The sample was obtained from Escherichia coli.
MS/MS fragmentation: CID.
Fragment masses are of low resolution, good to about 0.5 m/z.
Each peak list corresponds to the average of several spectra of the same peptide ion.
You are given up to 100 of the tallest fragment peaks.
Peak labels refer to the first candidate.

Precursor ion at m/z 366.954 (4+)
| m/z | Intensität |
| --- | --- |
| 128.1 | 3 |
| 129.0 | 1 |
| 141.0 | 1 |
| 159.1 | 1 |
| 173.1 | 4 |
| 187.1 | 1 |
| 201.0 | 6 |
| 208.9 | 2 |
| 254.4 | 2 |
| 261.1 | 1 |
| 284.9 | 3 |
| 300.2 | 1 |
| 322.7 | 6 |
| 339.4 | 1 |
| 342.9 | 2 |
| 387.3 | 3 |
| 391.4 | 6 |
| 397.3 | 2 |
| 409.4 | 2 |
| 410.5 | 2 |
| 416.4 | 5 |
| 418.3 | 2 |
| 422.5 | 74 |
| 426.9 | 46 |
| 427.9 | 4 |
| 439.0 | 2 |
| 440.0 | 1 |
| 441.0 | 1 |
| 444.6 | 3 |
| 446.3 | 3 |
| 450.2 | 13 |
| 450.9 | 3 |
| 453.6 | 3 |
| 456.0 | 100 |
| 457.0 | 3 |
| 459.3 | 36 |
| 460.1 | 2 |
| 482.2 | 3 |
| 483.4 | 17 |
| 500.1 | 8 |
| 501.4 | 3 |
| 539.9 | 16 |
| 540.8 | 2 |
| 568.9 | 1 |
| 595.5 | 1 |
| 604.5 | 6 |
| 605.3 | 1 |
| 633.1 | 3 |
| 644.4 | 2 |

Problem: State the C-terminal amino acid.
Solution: K = lysine.

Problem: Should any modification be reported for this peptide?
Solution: No, nothing to report.

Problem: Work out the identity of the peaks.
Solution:
391.4	y6²⁺
426.9	y7²⁺
483.4	y8²⁺
539.9	y9²⁺
604.5	y10²⁺
633.1	y11²⁺
422.5	y11³⁺
456.0	y12³⁺
201.0	b2
387.3	b4
450.2	y12-H2O³⁺
482.2	b5-H2O
173.1	a2

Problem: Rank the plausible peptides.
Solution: VTGELIAHHFVNK
Conf.: 99%

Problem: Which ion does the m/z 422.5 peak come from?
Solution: Identity of m/z 422.5: y11³⁺ - the last 11 residues (GELIAHHFVNK), charge 3+.

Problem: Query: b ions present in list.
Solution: b2 and b4.

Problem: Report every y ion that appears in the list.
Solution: y6, y7, y8, y9, y10, y11 and y12.

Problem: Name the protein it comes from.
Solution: ATP-dependent DNA helicase Rep (rep, P09980), residues 327 to 339.